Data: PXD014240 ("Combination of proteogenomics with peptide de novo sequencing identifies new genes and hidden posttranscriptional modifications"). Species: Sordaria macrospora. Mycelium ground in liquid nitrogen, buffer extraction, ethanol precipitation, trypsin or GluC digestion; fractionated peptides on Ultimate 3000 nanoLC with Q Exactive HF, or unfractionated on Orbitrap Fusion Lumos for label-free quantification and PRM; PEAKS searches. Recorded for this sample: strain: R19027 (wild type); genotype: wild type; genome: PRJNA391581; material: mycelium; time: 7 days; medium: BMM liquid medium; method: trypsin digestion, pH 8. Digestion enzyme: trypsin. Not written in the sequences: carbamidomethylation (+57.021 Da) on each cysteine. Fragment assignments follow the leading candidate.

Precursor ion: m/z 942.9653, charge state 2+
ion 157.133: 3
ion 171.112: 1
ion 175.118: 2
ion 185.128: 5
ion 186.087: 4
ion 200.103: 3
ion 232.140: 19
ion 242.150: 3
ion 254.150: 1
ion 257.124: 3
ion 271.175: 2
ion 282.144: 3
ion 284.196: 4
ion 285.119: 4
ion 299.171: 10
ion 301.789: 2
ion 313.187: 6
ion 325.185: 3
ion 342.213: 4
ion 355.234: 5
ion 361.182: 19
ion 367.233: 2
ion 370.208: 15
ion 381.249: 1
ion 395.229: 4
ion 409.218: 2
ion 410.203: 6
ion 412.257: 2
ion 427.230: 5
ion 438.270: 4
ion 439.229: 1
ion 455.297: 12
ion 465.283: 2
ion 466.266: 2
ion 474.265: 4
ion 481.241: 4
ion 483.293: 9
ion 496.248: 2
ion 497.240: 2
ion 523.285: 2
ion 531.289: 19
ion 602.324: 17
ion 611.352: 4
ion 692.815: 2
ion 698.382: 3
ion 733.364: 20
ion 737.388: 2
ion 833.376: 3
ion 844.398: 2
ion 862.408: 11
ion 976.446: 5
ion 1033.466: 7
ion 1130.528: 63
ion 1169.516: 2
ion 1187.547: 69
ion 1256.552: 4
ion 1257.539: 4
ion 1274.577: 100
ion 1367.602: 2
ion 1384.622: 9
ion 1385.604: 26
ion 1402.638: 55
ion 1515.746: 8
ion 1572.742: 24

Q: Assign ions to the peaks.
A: {"y1 +R": 175.118, "y2 +G": 232.140, "y3 +E": 361.182, "y4 +I": 474.265, "y5 +G": 531.289, "y6 +A": 602.324, "y7 +M": 733.364, "y8 +E": 862.408, "y9 +N": 976.446, "y10 +G": 1033.466, "y11 +P": 1130.528, "y12 +G": 1187.547, "y13 +S": 1274.577, "y14 +Q": 1402.638, "y16 +GL": 1572.742, "b2 +LA": 185.128, "b3 +Q": 313.187, "b4 +G": 370.208, "b5 +L": 483.293, "b6 +Q": 611.352, "b7 +S": 698.382, "y8-H2O": 844.398, "y13-NH3": 1257.539, "y14-H2O": 1384.622, "y14-NH3": 1385.604, "y14-H2O++": 692.815, "b5-H2O": 465.283, "b5-NH3": 466.266, "b8-H2O": 737.388, "a2": 157.133, "a4": 342.213, "a5": 455.297, "internal GL": 171.112, "internal QG": 186.087, "internal AQ": 200.103, "internal LQ": 242.150, "internal AQG": 257.124, "internal QGL": 299.171, "internal QGLQ": 427.230}

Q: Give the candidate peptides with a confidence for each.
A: LAQGLQSGPGNEMAGIEGR
Estimated probability: 0.99

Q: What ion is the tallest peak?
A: Peak at m/z 1274.577, assigned y13: the last 13 residues (SGPGNEMAGIEGR), charge 1+.

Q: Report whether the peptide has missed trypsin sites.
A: No site was missed.

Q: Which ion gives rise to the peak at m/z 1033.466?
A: m/z 1033.466 is assigned as y10, that is, the last 10 residues (GNEMAGIEGR), charge 1+.

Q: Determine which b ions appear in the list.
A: b2, b3, b4, b5, b6 and b7.